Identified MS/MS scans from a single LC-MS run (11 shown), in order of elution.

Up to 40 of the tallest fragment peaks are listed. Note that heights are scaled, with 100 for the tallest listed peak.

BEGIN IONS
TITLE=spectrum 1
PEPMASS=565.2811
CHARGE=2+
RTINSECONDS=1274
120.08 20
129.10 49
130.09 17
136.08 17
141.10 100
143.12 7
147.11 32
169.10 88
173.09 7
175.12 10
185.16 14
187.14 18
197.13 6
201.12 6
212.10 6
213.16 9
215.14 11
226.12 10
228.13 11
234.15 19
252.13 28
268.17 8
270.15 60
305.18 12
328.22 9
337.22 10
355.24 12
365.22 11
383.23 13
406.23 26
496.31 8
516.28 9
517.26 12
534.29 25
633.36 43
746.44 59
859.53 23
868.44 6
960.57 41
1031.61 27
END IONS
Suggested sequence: LNTEYTFNK (confidence 0.90)
Mods: none; Intensity explained: 16%; Cleavages seen: 2 of 8; Stretches of unproven order: L1-N2, T3-N8
Labelled peaks:
m/z 129.10: y1-H2O
m/z 147.11: y1
m/z 120.08: F immonium
m/z 130.09: y1-NH3
m/z 136.08: Y immonium
m/z 228.13: b2

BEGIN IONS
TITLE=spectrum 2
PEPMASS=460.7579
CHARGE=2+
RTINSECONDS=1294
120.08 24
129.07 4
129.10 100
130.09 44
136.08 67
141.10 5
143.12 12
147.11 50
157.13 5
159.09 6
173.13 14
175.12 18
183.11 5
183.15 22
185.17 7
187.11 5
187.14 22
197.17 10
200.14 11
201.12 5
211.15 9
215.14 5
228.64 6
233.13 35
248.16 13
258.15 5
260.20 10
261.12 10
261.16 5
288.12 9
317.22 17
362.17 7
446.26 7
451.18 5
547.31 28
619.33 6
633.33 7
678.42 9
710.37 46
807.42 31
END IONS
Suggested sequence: LPYTEGIK (confidence 0.99)
Mods: none; Intensity explained: 70%; Cleavages seen: 7 of 7; Stretches of unproven order: none
Labelled peaks:
m/z 129.10: y1-H2O
m/z 136.08: Y immonium
m/z 147.11: y1
m/z 710.37: y6
m/z 130.09: y1-NH3
m/z 233.13: int(PY-CO)
m/z 807.42: y7
m/z 547.31: y5
m/z 183.15: a2
m/z 317.22: y3
m/z 260.20: y2
m/z 261.12: int(PY)
m/z 211.15: b2
m/z 288.12: int(TEG)
m/z 362.17: int(PYT)
m/z 446.26: y4
m/z 451.18: int(YTEG)

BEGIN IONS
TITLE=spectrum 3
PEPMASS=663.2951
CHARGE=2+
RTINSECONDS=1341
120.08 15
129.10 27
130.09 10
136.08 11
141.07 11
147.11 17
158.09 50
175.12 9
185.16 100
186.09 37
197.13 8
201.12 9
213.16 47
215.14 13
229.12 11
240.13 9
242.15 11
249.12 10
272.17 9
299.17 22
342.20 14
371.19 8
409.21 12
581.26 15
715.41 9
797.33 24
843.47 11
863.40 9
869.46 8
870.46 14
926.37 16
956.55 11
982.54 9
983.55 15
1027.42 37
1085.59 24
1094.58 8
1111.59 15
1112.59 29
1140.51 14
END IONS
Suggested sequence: NALTESEGDFDK (confidence 0.99)
Mods: none; Intensity explained: 40%; Cleavages seen: 7 of 11; Stretches of unproven order: N1-A2, S6-E7, G8-D9, F10-D11
Labelled peaks:
m/z 158.09: a2
m/z 186.09: b2
m/z 1027.42: y9
m/z 129.10: y1-H2O
m/z 797.33: y7
m/z 299.17: b3
m/z 147.11: y1
m/z 926.37: y8
m/z 120.08: F immonium
m/z 581.26: y5
m/z 1140.51: y10
m/z 409.21: y3
m/z 130.09: y1-NH3

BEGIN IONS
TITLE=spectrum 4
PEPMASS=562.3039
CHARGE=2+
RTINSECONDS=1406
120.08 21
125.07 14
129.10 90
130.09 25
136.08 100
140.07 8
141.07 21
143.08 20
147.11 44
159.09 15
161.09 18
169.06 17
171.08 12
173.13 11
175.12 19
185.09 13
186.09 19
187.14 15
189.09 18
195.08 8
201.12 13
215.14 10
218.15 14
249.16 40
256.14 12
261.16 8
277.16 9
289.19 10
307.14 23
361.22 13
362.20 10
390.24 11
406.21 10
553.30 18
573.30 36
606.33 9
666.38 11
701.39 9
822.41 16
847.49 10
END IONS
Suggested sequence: QTDLLYTAAK (confidence 0.99)
Mods: none; Intensity explained: 43%; Cleavages seen: 6 of 9; Stretches of unproven order: Q1-L4
Labelled peaks:
m/z 136.08: Y immonium
m/z 129.10: y1-H2O
m/z 147.11: y1
m/z 130.09: y1-NH3
m/z 553.30: y5
m/z 218.15: y2
m/z 201.12: y2-NH3
m/z 390.24: y4
m/z 666.38: y6
m/z 289.19: y3
m/z 277.16: y5^2+

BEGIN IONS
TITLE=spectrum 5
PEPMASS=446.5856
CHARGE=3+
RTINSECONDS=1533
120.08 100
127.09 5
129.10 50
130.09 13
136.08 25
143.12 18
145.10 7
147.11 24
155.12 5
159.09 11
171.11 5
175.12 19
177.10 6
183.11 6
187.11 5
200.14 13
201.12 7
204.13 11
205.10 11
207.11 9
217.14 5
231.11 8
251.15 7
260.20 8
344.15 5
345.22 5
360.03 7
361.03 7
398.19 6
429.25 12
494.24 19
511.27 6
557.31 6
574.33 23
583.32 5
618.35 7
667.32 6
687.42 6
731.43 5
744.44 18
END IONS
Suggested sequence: HLNEILDDLKK (confidence 0.90)
Mods: none; Intensity explained: 24%; Cleavages seen: 5 of 10; Stretches of unproven order: H1-L2, N3-E4, D7-K10
Labelled peaks:
m/z 129.10: y1-H2O
m/z 147.11: y1
m/z 494.24: b4
m/z 130.09: y1-NH3
m/z 251.15: b2
m/z 618.35: y5
m/z 731.43: y6

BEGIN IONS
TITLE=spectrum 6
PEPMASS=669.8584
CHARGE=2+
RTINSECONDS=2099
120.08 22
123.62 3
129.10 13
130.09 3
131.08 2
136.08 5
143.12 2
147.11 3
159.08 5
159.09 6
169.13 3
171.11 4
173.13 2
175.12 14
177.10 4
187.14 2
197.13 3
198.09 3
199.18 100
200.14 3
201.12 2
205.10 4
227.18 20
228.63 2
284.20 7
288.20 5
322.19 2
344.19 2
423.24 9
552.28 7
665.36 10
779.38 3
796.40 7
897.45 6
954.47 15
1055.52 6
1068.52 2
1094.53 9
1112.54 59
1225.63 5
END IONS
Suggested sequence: IIGTGTMLETFR (confidence 0.99)
Mods: none; Intensity explained: 81%; Cleavages seen: 11 of 11; Stretches of unproven order: none
Labelled peaks:
m/z 199.18: a2
m/z 1112.54: y10
m/z 120.08: F immonium
m/z 227.18: b2
m/z 954.47: y8
m/z 175.12: y1
m/z 665.36: y5
m/z 1094.53: y10-H2O
m/z 423.24: y3
m/z 796.40: y6
m/z 552.28: y4
m/z 284.20: b3
m/z 1055.52: y9
m/z 897.45: y7
m/z 159.08: int(GT)
m/z 1225.63: y11
m/z 171.11: int(IG)
m/z 779.38: y6-NH3
m/z 131.08: int(GT-CO)
m/z 143.12: int(IG-CO)
m/z 322.19: y2

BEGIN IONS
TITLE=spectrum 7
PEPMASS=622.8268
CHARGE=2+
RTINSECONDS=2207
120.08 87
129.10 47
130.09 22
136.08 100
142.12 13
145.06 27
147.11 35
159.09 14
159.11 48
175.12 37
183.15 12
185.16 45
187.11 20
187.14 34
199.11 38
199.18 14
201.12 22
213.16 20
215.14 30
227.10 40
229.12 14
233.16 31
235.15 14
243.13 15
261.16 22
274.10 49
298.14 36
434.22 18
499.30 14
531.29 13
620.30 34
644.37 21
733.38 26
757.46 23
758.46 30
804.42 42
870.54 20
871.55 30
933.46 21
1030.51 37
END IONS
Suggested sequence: LTPEALWAMGR (confidence 0.99)
Mods: none; Intensity explained: 27%; Cleavages seen: 7 of 10; Stretches of unproven order: L1-T2, A8-G10
Labelled peaks:
m/z 804.42: y7
m/z 175.12: y1
m/z 1030.51: y9
m/z 298.14: int(PEA)
m/z 187.14: a2
m/z 620.30: y5
m/z 215.14: b2
m/z 733.38: y6
m/z 933.46: y8
m/z 434.22: y4
m/z 159.09: W immonium

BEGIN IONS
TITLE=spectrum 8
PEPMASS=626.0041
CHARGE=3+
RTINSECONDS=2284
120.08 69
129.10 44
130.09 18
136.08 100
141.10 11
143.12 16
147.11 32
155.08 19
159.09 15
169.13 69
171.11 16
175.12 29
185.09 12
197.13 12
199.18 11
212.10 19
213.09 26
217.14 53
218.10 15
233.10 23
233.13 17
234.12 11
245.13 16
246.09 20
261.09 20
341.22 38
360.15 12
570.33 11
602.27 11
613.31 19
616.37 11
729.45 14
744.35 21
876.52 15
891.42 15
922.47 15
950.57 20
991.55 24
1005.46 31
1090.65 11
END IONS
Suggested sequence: NMVADAPNLPGILGATPPK (confidence 0.90)
Mods: none; Intensity explained: 23%; Cleavages seen: 6 of 18; Stretches of unproven order: N1-M2, V3-A6, P7-L9, P10-L13, G14-T16
Labelled peaks:
m/z 129.10: y1-H2O
m/z 341.22: y3
m/z 147.11: y1
m/z 246.09: b2
m/z 950.57: y10
m/z 130.09: y1-NH3
m/z 171.11: y3^2+
m/z 218.10: a2
m/z 570.33: y6
m/z 602.27: b6

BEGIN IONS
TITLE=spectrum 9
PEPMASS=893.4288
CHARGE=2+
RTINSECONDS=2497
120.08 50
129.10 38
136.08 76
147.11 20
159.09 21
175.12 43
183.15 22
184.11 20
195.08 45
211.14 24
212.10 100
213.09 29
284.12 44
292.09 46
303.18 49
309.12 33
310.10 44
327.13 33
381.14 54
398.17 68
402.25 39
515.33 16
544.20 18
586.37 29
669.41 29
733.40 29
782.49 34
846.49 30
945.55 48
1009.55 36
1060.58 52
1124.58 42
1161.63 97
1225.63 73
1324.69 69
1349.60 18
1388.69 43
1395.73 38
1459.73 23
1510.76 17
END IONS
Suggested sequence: NPDAYTDYLM(ox)AIVGAR (confidence 0.99)
Mods: oxidation on M10; Intensity explained: 85%; Cleavages seen: 13 of 15; Stretches of unproven order: N1-P2, G14-A15
Labelled peaks:
m/z 212.10: b2
m/z 1161.63: y11-CH4SO
m/z 136.08: Y immonium
m/z 1225.63: y11
m/z 1324.69: y12-CH4SO
m/z 398.17: b4
m/z 381.14: b4-NH3
m/z 1060.58: y10-CH4SO
m/z 303.18: y3
m/z 945.55: y9-CH4SO
m/z 195.08: b2-NH3
m/z 284.12: int(PDA)
m/z 310.10: b3-NH3
m/z 175.12: y1
m/z 1388.69: y12
m/z 1124.58: y10
m/z 402.25: y4
m/z 1395.73: y13-CH4SO
m/z 1009.55: y9
m/z 782.49: y8-CH4SO
m/z 327.13: b3
m/z 309.12: b3-H2O
m/z 846.49: y8
m/z 213.09: int(PD)
m/z 586.37: y6
m/z 669.41: y7-CH4SO
m/z 733.40: y7
m/z 1459.73: y13
m/z 184.11: a2
m/z 544.20: b5-NH3
m/z 1510.76: y14-CH4SO
m/z 515.33: y5

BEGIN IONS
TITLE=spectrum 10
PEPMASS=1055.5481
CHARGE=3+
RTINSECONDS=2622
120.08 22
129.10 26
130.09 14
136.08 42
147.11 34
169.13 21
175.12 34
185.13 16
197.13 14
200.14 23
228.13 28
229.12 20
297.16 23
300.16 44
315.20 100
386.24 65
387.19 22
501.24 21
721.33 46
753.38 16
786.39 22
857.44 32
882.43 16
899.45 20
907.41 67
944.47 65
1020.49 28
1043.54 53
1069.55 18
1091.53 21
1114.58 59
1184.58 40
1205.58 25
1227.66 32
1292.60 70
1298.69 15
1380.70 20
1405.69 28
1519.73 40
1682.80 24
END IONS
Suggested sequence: IAANETGLEGLDPVLNGTTAIAVSADDAVAPAK (confidence 0.90)
Mods: none; Intensity explained: 60%; Cleavages seen: 14 of 32; Stretches of unproven order: I1-A2, A3-E9, G10-L11, P13-V14, L15-T19, A25-V29, P31-A32
Labelled peaks:
m/z 315.20: y3
m/z 944.47: y10
m/z 386.24: y4
m/z 1114.58: y12
m/z 1043.54: y11
m/z 300.16: int(GLE)
m/z 1184.58: b12
m/z 147.11: y1
m/z 857.44: y9
m/z 1227.66: y13
m/z 228.13: int(LN)
m/z 129.10: y1-H2O
m/z 200.14: y2-H2O
m/z 169.13: int(PV-CO)
m/z 899.45: b9
m/z 229.12: int(LD)
m/z 1380.70: b14
m/z 1069.55: b11
m/z 185.13: b2
m/z 753.38: b8-NH3
m/z 882.43: b9-NH3
m/z 1298.69: y14
m/z 197.13: int(PV)
m/z 130.09: y1-NH3

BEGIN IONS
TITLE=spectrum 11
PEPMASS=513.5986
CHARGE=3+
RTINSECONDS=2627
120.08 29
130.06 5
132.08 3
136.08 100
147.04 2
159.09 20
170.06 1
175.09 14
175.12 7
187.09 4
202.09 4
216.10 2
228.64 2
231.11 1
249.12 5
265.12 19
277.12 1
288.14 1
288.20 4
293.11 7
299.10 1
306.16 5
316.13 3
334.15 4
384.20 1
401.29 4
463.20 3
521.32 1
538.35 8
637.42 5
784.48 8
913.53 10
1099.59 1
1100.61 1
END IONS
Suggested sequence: YEFWEFVHIIR (confidence 0.99)
Mods: none; Intensity explained: 86%; Cleavages seen: 9 of 10; Stretches of unproven order: Y1-E2
Labelled peaks:
m/z 136.08: Y immonium
m/z 120.08: F immonium
m/z 159.09: W immonium
m/z 265.12: a2
m/z 913.53: y7
m/z 784.48: y6
m/z 538.35: y4
m/z 175.12: y1
m/z 293.11: b2
m/z 306.16: int(FW-CO)
m/z 637.42: y5
m/z 249.12: int(EF-CO)
m/z 334.15: int(FW)
m/z 401.29: y3
m/z 288.20: y2
m/z 316.13: int(WE)
m/z 463.20: int(EFW)
m/z 277.12: int(EF)
m/z 1099.59: y8
m/z 288.14: int(WE-CO)
m/z 521.32: y4-NH3
m/z 384.20: int(FVH)

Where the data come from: Digestion protease: trypsin. MS2 spectra: HCD, acquired on Q Exactive HF.